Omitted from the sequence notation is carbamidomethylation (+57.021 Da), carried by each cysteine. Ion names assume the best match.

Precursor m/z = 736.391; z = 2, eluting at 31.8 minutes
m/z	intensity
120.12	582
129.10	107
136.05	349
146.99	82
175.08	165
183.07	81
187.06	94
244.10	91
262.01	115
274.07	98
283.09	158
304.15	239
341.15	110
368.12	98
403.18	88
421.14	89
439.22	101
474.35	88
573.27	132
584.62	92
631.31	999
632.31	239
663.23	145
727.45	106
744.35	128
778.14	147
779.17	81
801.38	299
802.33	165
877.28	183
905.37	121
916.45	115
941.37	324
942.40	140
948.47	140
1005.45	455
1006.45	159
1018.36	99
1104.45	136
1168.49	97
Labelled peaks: 175.08 (y1 +R), 274.07 (y2 +V), 421.14 (y3 +F), 631.31 (y5 +PL), 744.35 (y6 +L), 801.38 (y7 +G), 948.47 (y8 +M[Oxidation]), 1005.45 (y9 +G), 1168.49 (y10 +Y), 304.15 (b3 +VGF), 403.18 (y3-H2O), 129.10 (a2), 439.22 (a4), 727.45 (parent-H2O^2+), 120.12 (Imm-F), 136.05 (Imm-Y), 632.31 (y5 isotope), 802.33 (y7 isotope), 1006.45 (y9 isotope)
Suggested sequence: VGFYGM[Oxidation]GLPLFVR, firm
Modified residues: oxidation on M6 | Elemental formula: C71H106N16O16S | Monoisotopic mass: 1470.7693 Da | Backbone bonds with an ion: 9 of 12 | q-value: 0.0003 | From protein: Sponge, isoform E (spg, Q9VAS8) | Residues: 1339-1351 | Taxon: Drosophila melanogaster | Residues the ladder does not order: V1-F3, P9-L10

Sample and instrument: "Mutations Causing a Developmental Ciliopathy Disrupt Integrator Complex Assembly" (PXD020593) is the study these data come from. Organisms in this study: Drosophila melanogaster and Homo sapiens. Proteins were proteolysed with trypsin. Instrument used: Orbitrap Fusion. Fragment m/z values are accurate only to about 0.5.